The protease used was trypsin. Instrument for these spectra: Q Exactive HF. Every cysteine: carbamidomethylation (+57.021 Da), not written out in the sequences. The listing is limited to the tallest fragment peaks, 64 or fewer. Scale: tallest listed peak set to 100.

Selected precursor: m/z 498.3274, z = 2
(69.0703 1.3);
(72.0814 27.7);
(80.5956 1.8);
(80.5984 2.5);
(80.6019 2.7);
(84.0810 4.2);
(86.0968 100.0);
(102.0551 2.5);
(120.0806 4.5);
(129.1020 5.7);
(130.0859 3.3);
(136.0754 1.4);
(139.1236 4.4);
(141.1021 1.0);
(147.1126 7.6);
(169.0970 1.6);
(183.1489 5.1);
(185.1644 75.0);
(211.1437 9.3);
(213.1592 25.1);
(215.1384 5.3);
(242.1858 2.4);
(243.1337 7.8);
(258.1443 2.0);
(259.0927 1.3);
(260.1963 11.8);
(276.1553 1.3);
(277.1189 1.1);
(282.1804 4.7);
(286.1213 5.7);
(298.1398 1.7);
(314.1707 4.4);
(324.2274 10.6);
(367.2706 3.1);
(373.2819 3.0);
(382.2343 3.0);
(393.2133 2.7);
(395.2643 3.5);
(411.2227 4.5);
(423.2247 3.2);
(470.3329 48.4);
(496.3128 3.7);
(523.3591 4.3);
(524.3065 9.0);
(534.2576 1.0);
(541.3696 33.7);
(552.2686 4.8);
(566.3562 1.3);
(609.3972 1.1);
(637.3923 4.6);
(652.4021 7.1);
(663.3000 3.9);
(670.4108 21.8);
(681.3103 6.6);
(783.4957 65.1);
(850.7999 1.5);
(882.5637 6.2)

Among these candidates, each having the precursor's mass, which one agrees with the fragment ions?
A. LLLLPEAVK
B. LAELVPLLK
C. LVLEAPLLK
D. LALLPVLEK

Option C. Ion matches (b and y): 2 for A, 6 for B, 9 for C and 3 for D.

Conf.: 99%
Assignments: 72.08 -> V immonium | 84.08 -> K-NH3 immonium | 86.10 -> L/I immonium | 102.06 -> E immonium | 129.10 -> y1-H2O+ | 130.09 -> y1-NH3+ | 141.10 -> internal AP-CO | 147.11 -> y1+ | 169.10 -> internal AP | 183.15 -> internal PL-CO | 185.16 -> a2+ | 211.14 -> internal PL | 213.16 -> b2+ | 215.14 -> internal LE-CO | 242.19 -> y2-H2O+ | 243.13 -> internal LE | 260.20 -> y2+ | 282.18 -> internal APL | 298.14 -> internal EAP | 314.17 -> internal LEA | 324.23 -> internal PLL | 373.28 -> y3+ | 395.26 -> internal APLL | 411.22 -> internal LEAP | 470.33 -> y4+ | 541.37 -> y5+ | 652.40 -> y6-H2O+ | 670.41 -> y6+ | 783.50 -> y7+ | 882.56 -> y8+